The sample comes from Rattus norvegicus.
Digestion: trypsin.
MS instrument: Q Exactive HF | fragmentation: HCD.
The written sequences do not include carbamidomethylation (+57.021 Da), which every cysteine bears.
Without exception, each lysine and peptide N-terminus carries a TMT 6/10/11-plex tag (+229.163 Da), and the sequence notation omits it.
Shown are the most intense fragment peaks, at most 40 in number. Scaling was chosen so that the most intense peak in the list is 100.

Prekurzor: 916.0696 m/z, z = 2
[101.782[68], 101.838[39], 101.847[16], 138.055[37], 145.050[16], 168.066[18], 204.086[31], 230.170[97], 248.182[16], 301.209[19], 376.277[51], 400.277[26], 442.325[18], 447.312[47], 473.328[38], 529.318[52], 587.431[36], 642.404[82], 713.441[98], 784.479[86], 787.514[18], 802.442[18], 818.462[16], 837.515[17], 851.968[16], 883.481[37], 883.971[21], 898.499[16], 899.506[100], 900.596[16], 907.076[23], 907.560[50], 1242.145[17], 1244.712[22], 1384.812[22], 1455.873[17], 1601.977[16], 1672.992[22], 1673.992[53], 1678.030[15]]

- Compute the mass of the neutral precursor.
  1830.125 Da [(m/z − 1.00728) × 2].

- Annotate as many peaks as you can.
  y1+ (376.277); y2+ (447.312); y5+ (818.462); y9+ (1244.712); b1+ (587.431); b3+ (787.514); b4+ (900.596); b8+ (1384.812); b9+ (1455.873); parent-H2O++ (907.076); parent-NH3++ (907.560); cleaved tag (230.170)

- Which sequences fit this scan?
  1. KAELLQNEAK (99%)

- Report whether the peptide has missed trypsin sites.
  Cleavage was missed after K1, for a total of 1.

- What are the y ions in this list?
  y1, y2, y5 and y9.

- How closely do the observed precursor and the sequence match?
  The theoretical m/z is 916.0664, which gives an error of +3.4 ppm.

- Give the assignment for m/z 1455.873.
  m/z: 1455.873 | Ion: b9+ | Description: the first 9 residues (KAELLQNEA), charge 1+